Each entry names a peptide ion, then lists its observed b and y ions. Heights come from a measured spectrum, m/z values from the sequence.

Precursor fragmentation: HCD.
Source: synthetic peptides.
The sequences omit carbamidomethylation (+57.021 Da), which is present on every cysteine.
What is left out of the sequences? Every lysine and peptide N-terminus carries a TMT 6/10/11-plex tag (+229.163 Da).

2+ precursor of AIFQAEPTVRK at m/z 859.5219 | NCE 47
301.207 : 100 = b1 / 376.276 : 27 = y1 / 414.291 : 38 = b2 / 532.377 : 3 = y2 / 561.360 : 16 = b3 / 631.445 : 2 = y3 / 689.418 : 15 = b4 / 760.456 : 6 = b5
829.546 : 10 = y5 / 889.498 : 5 = b6 / 1029.625 : 1 = y7 / 1157.684 : 1 = y8 / 1304.752 : 2 = y9

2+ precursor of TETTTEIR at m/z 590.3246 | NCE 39
175.119 : 78 = y1 / 288.203 : 100 = y2 / 331.218 : 10 = b1 / 460.260 : 18 = b2 / 561.308 : 7 = b3 / 662.356 : 13 = b4 / 720.389 : 15 = y6 / 763.404 : 24 = b5
849.431 : 11 = y7 / 892.446 : 70 = b6 / 1005.530 : 16 = b7

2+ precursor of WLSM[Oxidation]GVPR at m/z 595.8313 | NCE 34
175.119 : 62 = y1 / 272.172 : 80 = y2 / 371.240 : 8 = y3 / 416.250 : 100 = b1 / 428.262 : 30 = y4 / 529.334 : 48 = b2 / 616.366 : 20 = b3 / 662.329 : 10 = y6
763.401 : 5 = b4 / 775.413 : 10 = y7 / 820.422 : 22 = b5 / 919.491 : 22 = b6 / 1016.544 : 2 = b7

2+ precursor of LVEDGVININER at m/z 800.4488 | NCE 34
175.119 : 57 = y1 / 304.162 : 8 = y2 / 343.254 : 92 = b1 / 418.204 : 10 = y3 / 442.323 : 48 = b2 / 531.289 : 8 = y4 / 571.365 : 23 = b3 / 629.325 : 2 = y11²⁺
645.331 : 12 = y5 / 686.392 : 85 = b4 / 743.414 : 27 = b5 / 758.416 : 12 = y6 / 842.482 : 55 = b6 / 857.484 : 4 = y7 / 914.505 : 100 = y8 / 955.566 : 21 = b7
1029.532 : 18 = y9 / 1069.609 : 21 = b8 / 1158.575 : 21 = y10 / 1182.693 : 5 = b9 / 1257.643 : 25 = y11 / 1296.736 : 3 = b10 / 1425.779 : 6 = b11

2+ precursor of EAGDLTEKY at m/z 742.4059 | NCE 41
359.213 : 49 = b1 / 430.250 : 18 = b2 / 487.271 : 9 = b3 / 539.339 : 23 = y2 / 602.298 : 100 = b4 / 668.382 : 12 = y3 / 715.382 : 23 = b5 / 769.429 : 14 = y4
816.430 : 14 = b6 / 882.513 : 16 = y5 / 945.473 : 14 = b7 / 997.540 : 3 = y6 / 1054.562 : 5 = y7 / 1125.599 : 6 = y8

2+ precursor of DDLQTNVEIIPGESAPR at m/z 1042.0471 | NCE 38
175.119 : 8 = y1 / 272.172 : 17 = y2 / 343.209 : 8 = y3 / 345.197 : 25 = b1 / 430.241 : 36 = y4 / 460.224 : 100 = b2 / 559.283 : 2 = y5 / 573.308 : 27 = b3
616.305 : 4 = y6 / 701.367 : 36 = b4 / 713.358 : 58 = y7 / 802.414 : 11 = b5 / 826.442 : 15 = y8 / 916.457 : 23 = b6 / 939.526 : 15 = y9 / 1015.526 : 14 = b7
1068.568 : 13 = y10 / 1144.568 : 29 = b8 / 1167.637 : 7 = y11 / 1257.652 : 14 = b9 / 1281.680 : 8 = y12 / 1370.736 : 6 = b10 / 1382.727 : 10 = y13 / 1510.786 : 4 = y14
1623.870 : 6 = y15 / 1738.897 : 2 = y16

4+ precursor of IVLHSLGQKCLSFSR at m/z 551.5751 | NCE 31
175.119 : 10 = y1 / 343.254 : 4 = b1 / 346.736 : 37 = b4²⁺ / 390.252 : 38 = b5²⁺ / 409.219 : 2 = y3 / 442.323 : 17 = b2 / 446.795 : 4 = b6²⁺ / 475.305 : 6 = b7²⁺
478.978 : 5 = b9³⁺ / 496.251 : 7 = y4 / 504.612 : 1 = y11³⁺ / 532.322 : 5 = b10³⁺ / 539.335 : 9 = b8²⁺ / 550.298 : 8 = y12³⁺ / 555.407 : 65 = b3 / 563.816 : 9 = y7²⁺
570.016 : 2 = b11³⁺ / 599.027 : 1 = b12³⁺ / 609.336 : 4 = y5 / 621.015 : 1 = y14³⁺ / 627.845 : 12 = y8²⁺ / 656.356 : 71 = y9²⁺ / 677.060 : 4 = b14³⁺ / 712.898 : 48 = y10²⁺
756.414 : 100 = y11²⁺ / 769.366 : 5 = y6 / 824.943 : 6 = y12²⁺

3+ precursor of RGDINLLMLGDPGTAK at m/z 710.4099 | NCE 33
279.664 : 7 = b3²⁺ / 351.721 : 23 = y5²⁺ / 376.276 : 19 = y1 / 393.227 : 16 = b5²⁺ / 409.234 : 1 = y6²⁺ / 447.313 : 17 = y2 / 449.769 : 39 = b6²⁺ / 506.311 : 67 = b7²⁺
548.361 : 10 = y3 / 558.320 : 5 = b3 / 571.831 : 46 = b8²⁺ / 605.382 : 20 = y4 / 628.373 : 13 = b9²⁺ / 656.884 : 8 = b10²⁺ / 702.435 : 100 = y5 / 714.398 : 52 = b11²⁺
785.447 : 9 = b5 / 786.455 : 1 = y13²⁺ / 817.462 : 7 = y6 / 874.483 : 21 = y7 / 877.477 : 2 = b15²⁺ / 898.531 : 11 = b6 / 987.567 : 13 = y8 / 1011.615 : 14 = b7
1118.608 : 5 = y9 / 1142.655 : 11 = b8 / 1255.739 : 1 = b9 / 1312.761 : 3 = b10 / 1427.788 : 10 = b11

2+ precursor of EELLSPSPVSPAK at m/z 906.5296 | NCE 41
359.213 : 31 = b1 / 376.276 : 35 = y1 / 447.313 : 6 = y2 / 488.255 : 100 = b2 / 544.366 : 62 = y3 / 601.339 : 71 = b3 / 631.398 : 41 = y4 / 714.424 : 43 = b4
730.466 : 3 = y5 / 801.456 : 27 = b5 / 827.519 : 21 = y6 / 898.508 : 2 = b6 / 914.551 : 5 = y7 / 985.540 : 7 = b7 / 1011.604 : 11 = y8 / 1098.636 : 5 = y9
1181.661 : 2 = b9 / 1211.720 : 1 = y10

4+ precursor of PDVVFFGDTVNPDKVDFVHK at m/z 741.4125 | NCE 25
257.171 : 20 = y2²⁺ / 380.239 : 20 = y4²⁺ / 513.335 : 40 = y2 / 552.987 : 20 = y10³⁺ / 619.693 : 40 = y12³⁺ / 640.387 : 20 = b4 / 771.956 : 100 = y9²⁺ / 787.455 : 40 = b5
828.977 : 100 = y10²⁺ / 878.512 : 20 = y11²⁺

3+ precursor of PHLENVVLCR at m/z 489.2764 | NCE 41
175.119 : 64 = y1 / 232.645 : 27 = b2²⁺ / 289.187 : 9 = b3²⁺ / 327.223 : 3 = b1 / 335.150 : 8 = y2 / 353.708 : 15 = b4²⁺ / 410.729 : 13 = b5²⁺ / 448.234 : 25 = y3
464.282 : 100 = b2 / 547.302 : 29 = y4 / 577.366 : 14 = b3 / 646.370 : 12 = y5 / 706.409 : 10 = b4 / 760.413 : 15 = y6 / 820.451 : 10 = b5 / 889.456 : 7 = y7